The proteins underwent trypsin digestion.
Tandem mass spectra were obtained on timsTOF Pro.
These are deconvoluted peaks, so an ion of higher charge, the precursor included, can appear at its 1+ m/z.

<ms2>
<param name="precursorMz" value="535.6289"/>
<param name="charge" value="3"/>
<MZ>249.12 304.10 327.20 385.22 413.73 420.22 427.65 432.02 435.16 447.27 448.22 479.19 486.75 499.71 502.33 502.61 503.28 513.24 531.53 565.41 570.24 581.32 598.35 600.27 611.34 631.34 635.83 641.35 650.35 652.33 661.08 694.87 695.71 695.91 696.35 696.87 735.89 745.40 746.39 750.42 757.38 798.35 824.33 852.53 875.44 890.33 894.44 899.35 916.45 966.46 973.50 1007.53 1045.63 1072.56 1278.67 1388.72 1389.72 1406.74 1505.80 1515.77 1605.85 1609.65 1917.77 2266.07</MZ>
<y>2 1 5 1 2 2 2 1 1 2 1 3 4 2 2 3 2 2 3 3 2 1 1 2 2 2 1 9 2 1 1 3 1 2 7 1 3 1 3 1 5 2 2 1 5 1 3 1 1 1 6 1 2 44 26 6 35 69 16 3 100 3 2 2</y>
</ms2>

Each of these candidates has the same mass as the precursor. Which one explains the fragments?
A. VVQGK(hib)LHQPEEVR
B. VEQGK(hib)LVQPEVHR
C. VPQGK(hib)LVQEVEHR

Candidate A, VVQGK(hib)LHQPEEVR.

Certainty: strong
Labelled peaks:
ion	m/z
y11	1406.74
y11-17	1389.72
y10	1278.67
y12	1505.80
y11-18	1388.72
y6	757.38
b3	327.20
y12^3+	502.61
y11-18^2+	694.87
y7	894.44
y9^2+	611.34
b5	598.35
y8	1007.53
y3-18	385.22